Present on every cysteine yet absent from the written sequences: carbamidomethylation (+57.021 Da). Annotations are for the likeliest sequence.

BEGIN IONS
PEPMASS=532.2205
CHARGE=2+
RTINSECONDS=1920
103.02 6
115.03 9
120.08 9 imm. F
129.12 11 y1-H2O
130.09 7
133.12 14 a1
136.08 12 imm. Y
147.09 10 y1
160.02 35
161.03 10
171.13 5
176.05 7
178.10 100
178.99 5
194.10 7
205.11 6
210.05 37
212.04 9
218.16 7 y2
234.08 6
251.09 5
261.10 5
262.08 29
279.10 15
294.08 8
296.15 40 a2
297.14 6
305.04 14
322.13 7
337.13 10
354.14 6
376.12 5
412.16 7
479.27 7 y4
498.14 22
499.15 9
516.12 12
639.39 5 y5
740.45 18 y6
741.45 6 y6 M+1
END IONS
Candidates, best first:
* CYTCNFAK [0.90]
Chemical formula: C45H66N12O14S2
Calculated mass: 1062.4263 Da
Error: +0.1 ppm
Matched intensity: 25%
Measured neutral mass: 1062.426 Da
Residues whose order the peaks leave open: C1-Y2, N5-F6

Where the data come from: Proteolysis was carried out with trypsin. These are HCD spectra. The fragment scans are low resolution (about ±0.5 m/z).